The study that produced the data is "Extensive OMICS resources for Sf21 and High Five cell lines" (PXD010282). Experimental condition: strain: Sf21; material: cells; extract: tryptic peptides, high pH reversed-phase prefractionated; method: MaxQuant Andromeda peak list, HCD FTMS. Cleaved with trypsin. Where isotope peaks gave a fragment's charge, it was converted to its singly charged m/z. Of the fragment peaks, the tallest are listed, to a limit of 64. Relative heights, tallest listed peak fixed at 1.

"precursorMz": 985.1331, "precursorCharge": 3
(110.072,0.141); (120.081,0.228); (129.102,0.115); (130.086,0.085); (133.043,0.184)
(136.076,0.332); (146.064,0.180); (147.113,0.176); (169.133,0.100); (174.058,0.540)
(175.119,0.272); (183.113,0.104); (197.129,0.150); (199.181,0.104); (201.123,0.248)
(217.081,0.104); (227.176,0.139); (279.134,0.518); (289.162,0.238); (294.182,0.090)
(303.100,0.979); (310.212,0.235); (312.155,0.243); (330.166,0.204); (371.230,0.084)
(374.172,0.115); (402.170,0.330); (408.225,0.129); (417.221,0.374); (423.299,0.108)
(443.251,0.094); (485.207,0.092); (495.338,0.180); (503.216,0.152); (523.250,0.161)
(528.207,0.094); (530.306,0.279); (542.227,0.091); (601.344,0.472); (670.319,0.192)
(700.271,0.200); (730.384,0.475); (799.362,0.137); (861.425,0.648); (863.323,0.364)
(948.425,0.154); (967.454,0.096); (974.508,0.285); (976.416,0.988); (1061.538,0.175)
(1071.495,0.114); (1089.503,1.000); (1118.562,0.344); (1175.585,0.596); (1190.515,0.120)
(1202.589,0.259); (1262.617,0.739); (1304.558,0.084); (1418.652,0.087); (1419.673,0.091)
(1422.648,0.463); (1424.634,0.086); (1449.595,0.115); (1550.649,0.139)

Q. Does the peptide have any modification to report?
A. Yes. Mods: carbamidomethylation on C15.

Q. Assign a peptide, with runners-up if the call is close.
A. TSHGMGEYLLLTDLC[Carbamidomethyl]SGGSLMEALQNR (confidence 99%)

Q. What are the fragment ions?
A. imm(H) (110.072) | imm(C(cam)) (133.043) | imm(Y) (136.076) | y(1) (175.119) | int. SL-H2O (183.113) | int. LL-CO (199.181) | int. SL (201.123) | int. TD (217.081) | int. LL (227.176) | y(2) (289.162) | int. LTD-H2O (312.155) | int. LTD (330.166) | int. LME (374.172) | y(3) (417.221) | int. LLTD (443.251) | y(4) (530.306) | y(5) (601.344) | b(7) (700.271) | y(6) (730.384) | y(7) (861.425) | a(9) (948.425) | y(8) (974.508) | b(9) (976.416) | y(9) (1061.538) | b(10)-H2O (1071.495) | b(10) (1089.503) | y(10) (1118.562) | y(11) (1175.585) | b(11) (1202.589) | y(12) (1262.617) | b(13) (1418.652) | y(13) (1422.648)

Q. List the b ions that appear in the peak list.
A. b7, b9, b10, b11 and b13.

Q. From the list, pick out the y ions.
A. y1, y2, y3, y4, y5, y6, y7, y8, y9, y10, y11, y12 and y13.

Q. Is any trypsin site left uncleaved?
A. None present.

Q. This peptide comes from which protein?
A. Cyclin-G-associated kinase (LOC118262157, A0A9R0E2S4, Spodoptera frugiperda), residues 108 to 134; it is shared, with other genes numbering 2.